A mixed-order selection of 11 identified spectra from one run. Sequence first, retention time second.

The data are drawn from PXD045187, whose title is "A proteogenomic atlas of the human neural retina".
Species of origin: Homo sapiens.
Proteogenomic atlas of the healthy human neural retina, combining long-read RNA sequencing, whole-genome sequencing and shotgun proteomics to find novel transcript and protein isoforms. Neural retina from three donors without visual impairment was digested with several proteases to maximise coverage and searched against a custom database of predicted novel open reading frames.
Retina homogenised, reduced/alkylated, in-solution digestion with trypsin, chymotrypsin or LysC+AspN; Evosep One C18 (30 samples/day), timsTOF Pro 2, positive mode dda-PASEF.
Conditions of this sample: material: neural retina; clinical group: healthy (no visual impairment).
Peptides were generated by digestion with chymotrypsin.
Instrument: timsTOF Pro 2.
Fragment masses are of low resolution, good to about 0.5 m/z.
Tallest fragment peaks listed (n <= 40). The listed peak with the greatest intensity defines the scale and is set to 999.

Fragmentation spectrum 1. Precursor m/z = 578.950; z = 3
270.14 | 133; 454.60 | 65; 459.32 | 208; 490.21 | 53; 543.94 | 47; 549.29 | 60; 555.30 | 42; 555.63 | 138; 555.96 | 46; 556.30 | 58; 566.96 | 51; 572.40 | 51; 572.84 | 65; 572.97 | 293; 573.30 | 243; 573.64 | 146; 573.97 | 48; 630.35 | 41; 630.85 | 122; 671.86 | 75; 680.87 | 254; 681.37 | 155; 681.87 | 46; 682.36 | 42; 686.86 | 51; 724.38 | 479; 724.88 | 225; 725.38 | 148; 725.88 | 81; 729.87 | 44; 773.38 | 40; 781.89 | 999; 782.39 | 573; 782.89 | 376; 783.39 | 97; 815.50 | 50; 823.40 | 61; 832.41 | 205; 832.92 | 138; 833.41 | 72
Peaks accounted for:
459.32: y(4)
572.40: y(5)
572.84: y(10) 2+
680.87: y(12) 2+
724.38: y(13) 2+
781.89: y(14) 2+
832.41: y(15) 2+
555.63: y(15) 3+
270.14: b(3)-H2O
Call: ATDSTDAEEDKIPKKS
Estimated confidence: 99%
RT: 9.0 min

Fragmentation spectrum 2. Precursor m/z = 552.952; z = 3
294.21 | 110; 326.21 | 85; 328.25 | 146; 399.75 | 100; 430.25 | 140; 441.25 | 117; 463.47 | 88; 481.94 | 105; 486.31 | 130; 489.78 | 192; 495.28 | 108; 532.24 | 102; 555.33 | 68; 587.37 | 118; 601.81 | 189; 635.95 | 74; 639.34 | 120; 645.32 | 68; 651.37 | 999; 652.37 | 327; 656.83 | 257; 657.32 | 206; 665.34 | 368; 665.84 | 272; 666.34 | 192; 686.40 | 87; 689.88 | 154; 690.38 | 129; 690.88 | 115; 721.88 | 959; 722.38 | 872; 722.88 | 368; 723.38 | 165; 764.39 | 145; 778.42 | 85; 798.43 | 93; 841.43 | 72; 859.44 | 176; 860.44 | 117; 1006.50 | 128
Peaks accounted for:
294.21: y(2)
441.25: y(3)
651.37: y(5)
326.21: y(5) 2+
798.43: y(6)
399.75: y(6) 2+
665.34: y(10) 2+
721.88: y(11) 2+
481.94: y(11) 3+
778.42: y(12) 2+
328.25: b(3)
859.44: b(7)
430.25: b(7) 2+
1006.50: b(8)
841.43: b(7)-H2O
652.37: y(5) isotope
860.44: b(7) isotope
Call: TLIQKC(cam)DFPIM(ox)KF
Estimated confidence: 99%
RT: 28.6 min

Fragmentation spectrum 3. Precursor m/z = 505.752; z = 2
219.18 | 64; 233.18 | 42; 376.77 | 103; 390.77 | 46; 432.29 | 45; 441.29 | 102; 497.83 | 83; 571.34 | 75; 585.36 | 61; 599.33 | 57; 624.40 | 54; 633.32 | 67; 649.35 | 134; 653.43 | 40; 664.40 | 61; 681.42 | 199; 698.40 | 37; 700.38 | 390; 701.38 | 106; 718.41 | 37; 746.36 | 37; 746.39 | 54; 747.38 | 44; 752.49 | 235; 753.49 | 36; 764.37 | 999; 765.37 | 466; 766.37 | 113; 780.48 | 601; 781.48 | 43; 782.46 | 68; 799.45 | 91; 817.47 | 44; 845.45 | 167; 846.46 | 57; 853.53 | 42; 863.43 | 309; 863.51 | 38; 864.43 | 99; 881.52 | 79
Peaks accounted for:
649.35: y(5)
764.37: y(6)
863.43: y(7)
432.29: y(7) 2+
633.32: b(5)
845.45: b(7)
219.18: a(2)
718.41: a(6)
817.47: a(7)
765.37: y(6) isotope
Call: FVDDRLVM(ox)
Estimated confidence: 99%
RT: 21.2 min

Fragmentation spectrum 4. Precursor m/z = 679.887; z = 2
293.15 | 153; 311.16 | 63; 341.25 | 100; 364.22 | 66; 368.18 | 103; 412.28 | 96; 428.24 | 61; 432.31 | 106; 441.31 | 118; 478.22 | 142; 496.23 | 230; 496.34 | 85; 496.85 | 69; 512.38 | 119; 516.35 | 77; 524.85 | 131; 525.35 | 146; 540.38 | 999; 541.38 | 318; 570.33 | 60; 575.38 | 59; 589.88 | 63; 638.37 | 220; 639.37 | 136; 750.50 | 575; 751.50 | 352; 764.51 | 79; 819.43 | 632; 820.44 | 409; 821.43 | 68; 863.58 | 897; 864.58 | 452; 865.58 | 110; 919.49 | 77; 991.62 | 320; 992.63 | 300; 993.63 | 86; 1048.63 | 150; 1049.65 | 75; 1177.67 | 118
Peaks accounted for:
311.16: y(2)
368.18: y(3)
496.23: y(4)
819.43: y(7)
441.31: b(5)
540.38: b(6)
750.50: b(8)
863.58: b(9)
432.31: b(9) 2+
991.62: b(10)
1048.63: b(11)
524.85: b(11) 2+
1177.67: b(12)
293.15: y(2)-H2O
478.22: y(4)-H2O
512.38: a(6)
541.38: b(6) isotope
751.50: b(8) isotope
820.44: y(7) isotope
864.58: b(9) isotope
1049.65: b(11) isotope
Call: KAIGAVPLIQGEY
Estimated confidence: 99%
RT: 30.1 min

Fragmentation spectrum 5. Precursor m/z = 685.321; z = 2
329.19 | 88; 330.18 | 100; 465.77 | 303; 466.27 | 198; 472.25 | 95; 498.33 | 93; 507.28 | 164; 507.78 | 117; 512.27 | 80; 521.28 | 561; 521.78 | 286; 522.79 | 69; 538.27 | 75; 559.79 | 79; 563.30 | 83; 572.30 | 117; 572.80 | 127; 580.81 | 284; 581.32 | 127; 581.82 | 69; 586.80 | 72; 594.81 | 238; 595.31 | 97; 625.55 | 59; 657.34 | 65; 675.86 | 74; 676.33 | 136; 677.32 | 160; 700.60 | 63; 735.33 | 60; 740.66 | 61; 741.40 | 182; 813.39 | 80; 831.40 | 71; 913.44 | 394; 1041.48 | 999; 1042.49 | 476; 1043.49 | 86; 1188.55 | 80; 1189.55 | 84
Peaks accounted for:
329.19: y(2)
572.30: y(4)
498.33: b(4)
741.40: b(6)
913.44: b(8)
1041.48: b(9)
521.28: b(9) 2+
1188.55: b(10)
594.81: b(10) 2+
676.33: precursor-H2O 2+
1042.49: b(9) isotope
Call: VEIRQDGDQFY
Estimated confidence: 99%
RT: 22.1 min

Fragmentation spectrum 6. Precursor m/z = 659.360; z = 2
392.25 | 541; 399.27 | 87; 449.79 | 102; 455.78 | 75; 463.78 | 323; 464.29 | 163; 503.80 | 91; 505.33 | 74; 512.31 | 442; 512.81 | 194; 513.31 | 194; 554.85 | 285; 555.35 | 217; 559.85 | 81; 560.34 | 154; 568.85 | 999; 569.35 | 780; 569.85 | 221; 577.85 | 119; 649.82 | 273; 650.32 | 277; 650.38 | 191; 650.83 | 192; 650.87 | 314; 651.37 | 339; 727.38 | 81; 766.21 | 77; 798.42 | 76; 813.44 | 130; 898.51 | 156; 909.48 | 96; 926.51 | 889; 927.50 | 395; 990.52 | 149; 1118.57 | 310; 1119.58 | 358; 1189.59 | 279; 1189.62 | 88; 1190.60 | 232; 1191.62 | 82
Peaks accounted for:
392.25: y(3)
505.33: y(4)
990.52: y(8)
1118.57: y(10)
1189.59: y(11)
399.27: b(5)
813.44: b(8)
926.51: b(9)
463.78: b(9) 2+
512.31: b(10) 2+
568.85: b(11) 2+
909.48: b(9)-NH3
1119.58: b(11)-NH3
898.51: a(9)
559.85: y(10) 2+ or b(11)-H2O 2+
650.32: precursor-H2O 2+
927.50: b(9) isotope
Call: KAGAAERELPLY
Estimated confidence: 99%
RT: 20.4 min

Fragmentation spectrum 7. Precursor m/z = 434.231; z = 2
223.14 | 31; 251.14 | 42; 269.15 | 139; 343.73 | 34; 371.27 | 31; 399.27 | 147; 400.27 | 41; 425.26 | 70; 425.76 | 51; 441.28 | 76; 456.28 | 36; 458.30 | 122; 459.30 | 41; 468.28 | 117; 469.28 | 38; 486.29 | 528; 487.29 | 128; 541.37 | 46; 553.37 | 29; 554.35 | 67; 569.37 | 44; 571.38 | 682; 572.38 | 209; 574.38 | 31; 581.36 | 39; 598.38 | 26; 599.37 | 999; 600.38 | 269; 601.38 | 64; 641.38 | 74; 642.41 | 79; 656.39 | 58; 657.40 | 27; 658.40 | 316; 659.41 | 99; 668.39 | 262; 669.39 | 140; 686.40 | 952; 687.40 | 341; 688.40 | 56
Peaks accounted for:
269.15: y(2)
598.38: y(5)
399.27: b(3)
486.29: b(4)
599.37: b(5)
686.40: b(6)
251.14: y(2)-H2O
468.28: b(4)-H2O
581.36: b(5)-H2O
668.39: b(6)-H2O
371.27: a(3)
458.30: a(4)
425.26: precursor-H2O 2+
400.27: b(3) isotope
487.29: b(4) isotope
600.38: b(5) isotope
687.40: b(6) isotope
Call: RLESLSY
Estimated confidence: 99%
RT: 19.3 min

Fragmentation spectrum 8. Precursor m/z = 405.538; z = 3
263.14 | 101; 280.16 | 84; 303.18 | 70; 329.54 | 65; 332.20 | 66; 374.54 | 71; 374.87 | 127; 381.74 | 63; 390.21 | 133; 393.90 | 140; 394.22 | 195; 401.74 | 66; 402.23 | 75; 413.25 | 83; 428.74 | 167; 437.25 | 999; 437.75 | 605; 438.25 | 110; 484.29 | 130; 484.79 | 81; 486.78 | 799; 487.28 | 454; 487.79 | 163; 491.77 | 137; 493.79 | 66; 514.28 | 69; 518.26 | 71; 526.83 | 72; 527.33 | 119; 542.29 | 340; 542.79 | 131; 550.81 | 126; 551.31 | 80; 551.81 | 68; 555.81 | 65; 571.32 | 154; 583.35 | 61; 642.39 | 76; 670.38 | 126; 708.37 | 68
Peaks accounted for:
303.18: y(2)
390.21: y(3)
518.26: y(4)
401.74: y(6) 2+
437.25: y(7) 2+
486.78: y(8) 2+
550.81: y(9) 2+
413.25: b(4) or b(7) 2+
Call: NQVARQQSHF
Estimated confidence: 99%
RT: 8.4 min

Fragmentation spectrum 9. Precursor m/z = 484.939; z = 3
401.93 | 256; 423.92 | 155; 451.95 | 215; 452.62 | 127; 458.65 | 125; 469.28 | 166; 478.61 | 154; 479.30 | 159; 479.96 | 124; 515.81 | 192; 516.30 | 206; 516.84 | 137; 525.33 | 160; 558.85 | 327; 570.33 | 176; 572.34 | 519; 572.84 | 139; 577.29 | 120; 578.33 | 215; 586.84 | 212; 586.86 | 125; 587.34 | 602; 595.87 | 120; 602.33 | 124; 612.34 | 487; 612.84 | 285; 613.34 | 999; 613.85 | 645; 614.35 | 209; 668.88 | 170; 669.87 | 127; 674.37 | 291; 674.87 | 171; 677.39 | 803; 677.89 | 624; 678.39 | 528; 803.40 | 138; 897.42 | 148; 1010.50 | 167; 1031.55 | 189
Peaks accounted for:
897.42: y(8)
1010.50: y(9)
677.39: y(12) 2+
458.65: b(9) 2+
515.81: b(10) 2+
572.34: b(11) 2+
613.34: b(6) or y(11) 2+
479.30: precursor-H2O 3+
Call: VKSKIGSTDNIKY
Estimated confidence: 99%
RT: 12.5 min

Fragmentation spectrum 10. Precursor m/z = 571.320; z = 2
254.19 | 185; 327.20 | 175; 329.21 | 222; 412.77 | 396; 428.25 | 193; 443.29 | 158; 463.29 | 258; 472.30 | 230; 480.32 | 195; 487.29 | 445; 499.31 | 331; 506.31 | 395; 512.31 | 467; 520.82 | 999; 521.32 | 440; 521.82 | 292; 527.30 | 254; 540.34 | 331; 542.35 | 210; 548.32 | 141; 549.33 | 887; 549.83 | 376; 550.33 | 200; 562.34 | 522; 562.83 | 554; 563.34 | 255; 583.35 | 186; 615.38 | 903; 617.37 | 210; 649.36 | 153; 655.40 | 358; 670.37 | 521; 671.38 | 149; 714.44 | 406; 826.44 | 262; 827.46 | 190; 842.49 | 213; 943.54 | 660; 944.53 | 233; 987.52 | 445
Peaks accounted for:
487.29: y(4)
615.38: y(5)
714.44: y(6)
842.49: y(7)
943.54: y(8)
472.30: y(8) 2+
520.82: y(9) 2+
428.25: b(4)
527.30: b(5)
655.40: b(6)
463.29: b(8) 2+ or y(8)-H2O 2+
562.34: precursor-H2O 2+
944.53: y(8) isotope
Call: TPTQVKNRPT
Estimated confidence: 99%
RT: 6.5 min

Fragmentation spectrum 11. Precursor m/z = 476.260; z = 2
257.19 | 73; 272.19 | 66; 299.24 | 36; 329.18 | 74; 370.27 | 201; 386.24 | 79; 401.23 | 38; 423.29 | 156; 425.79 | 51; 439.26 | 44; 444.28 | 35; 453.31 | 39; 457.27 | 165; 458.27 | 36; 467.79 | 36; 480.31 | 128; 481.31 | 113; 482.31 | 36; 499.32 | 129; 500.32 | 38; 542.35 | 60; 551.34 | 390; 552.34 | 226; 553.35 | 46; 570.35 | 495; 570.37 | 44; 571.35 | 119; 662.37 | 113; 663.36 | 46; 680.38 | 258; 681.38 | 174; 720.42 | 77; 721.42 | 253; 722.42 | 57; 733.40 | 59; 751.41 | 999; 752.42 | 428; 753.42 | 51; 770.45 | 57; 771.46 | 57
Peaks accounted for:
423.29: y(3)
480.31: y(4)
551.34: y(5)
680.38: y(6)
751.41: y(7)
272.19: b(3)
401.23: b(4)
770.45: b(8)
662.37: y(6)-H2O
733.40: y(7)-H2O
444.28: a(5)
752.42: y(7) isotope
Call: SLAEAGKLY
Estimated confidence: 99%
RT: 21.0 min